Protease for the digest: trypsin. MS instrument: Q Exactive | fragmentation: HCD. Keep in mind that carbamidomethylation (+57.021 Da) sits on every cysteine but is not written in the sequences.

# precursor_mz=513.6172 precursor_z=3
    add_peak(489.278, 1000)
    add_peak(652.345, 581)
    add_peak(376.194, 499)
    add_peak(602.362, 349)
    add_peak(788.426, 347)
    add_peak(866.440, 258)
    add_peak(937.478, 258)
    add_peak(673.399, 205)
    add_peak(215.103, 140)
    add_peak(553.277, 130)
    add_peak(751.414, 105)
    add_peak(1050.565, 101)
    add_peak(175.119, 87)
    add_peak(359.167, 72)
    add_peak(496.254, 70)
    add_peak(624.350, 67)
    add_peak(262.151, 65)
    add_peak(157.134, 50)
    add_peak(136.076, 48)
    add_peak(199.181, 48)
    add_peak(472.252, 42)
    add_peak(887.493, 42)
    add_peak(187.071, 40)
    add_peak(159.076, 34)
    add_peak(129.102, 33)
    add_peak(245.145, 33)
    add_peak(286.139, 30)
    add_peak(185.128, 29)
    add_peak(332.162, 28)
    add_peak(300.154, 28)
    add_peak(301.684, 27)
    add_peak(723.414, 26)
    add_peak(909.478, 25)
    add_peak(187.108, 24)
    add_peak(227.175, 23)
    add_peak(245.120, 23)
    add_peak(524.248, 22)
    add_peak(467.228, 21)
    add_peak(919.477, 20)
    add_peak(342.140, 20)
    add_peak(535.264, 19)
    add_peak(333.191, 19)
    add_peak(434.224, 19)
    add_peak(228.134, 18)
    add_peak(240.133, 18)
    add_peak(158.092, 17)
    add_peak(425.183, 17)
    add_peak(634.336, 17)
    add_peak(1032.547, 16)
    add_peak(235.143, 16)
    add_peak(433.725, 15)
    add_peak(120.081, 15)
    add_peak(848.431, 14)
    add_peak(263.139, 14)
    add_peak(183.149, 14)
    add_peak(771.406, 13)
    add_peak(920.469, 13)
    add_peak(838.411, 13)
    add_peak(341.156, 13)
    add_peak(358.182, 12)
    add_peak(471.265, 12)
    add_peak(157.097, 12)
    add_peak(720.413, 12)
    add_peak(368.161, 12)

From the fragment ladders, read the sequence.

The 3+ precursor ion, m/z 513.6172, has neutral mass 1537.830 Da.

From the C-terminus, the y series, with water plus one proton (19.018) as its origin:
y1 175.119: +156.101 = R
y2 262.151: +87.032 = S
y3 376.194: +114.043 = N
y4 489.278: +113.084 = L/I
y5 602.362: +113.084 = L/I
y6 673.399: +71.037 = A
y7 788.426: +115.027 = D
y8 887.493: +99.067 = V
The gap from the last y ion to the whole peptide (MH+) is 651.34, which corresponds to a stretch that the mass alone does not identify

b ladder as read from the N-terminus, with a proton (1.007) as the base:
b? 333.191: +332.184 = a stretch that the mass alone does not identify
b? 496.254: +163.063 = Y
b? 553.277: +57.023 = G
b? 652.345: +99.068 = V
b? 751.414: +99.069 = V
b? 866.440: +115.026 = D
b? 937.478: +71.038 = A
b? 1050.565: +113.087 = L/I

Sequence with mass gaps: [gap 332.184]YGVVDALLNSR. Read L as L or I.

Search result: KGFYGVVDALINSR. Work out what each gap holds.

KGF accounts for the 332.184 gap (calc. 332.185).
Whole peptide: calculated 1537.825 Da, measured 1537.830.

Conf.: 99%
Fragment matches: 120.081 imm(F), 129.102 internal-GV-CO, 136.076 imm(Y), 157.097 internal-GV, 157.134 internal-AL-CO, 158.092 y1-NH3, 159.076 internal-DA-CO, 175.119 y1, 185.128 internal-AL, 187.071 internal-DA, 187.108 internal-VD-CO, 199.181 internal-LI-CO, 215.103 internal-VD, 227.175 internal-LI, 228.134 internal-IN, 245.145 y4²⁺, 262.151 y2, 286.139 internal-VDA, 300.154 internal-DAL, 301.684 y5²⁺, 333.191 b3, 358.182 y3-H2O, 359.167 y3-NH3, 368.161 internal-GFY, 376.194 y3, 425.183 internal-GFYG, 433.725 b8²⁺, 467.228 internal-FYGV, 471.265 y4-H2O, 472.252 y4-NH3, 489.278 y4, 496.254 b4, 535.264 b5-H2O, 553.277 b5, 602.362 y5, 624.350 a6, 634.336 b6-H2O, 652.345 b6, 673.399 y6, 723.414 a7, 751.414 b7, 771.406 y7-NH3, 788.426 y7, 848.431 b8-H2O, 866.440 b8, 887.493 y8, 909.478 a9, 937.478 b9, 1032.547 b10-H2O, 1050.565 b10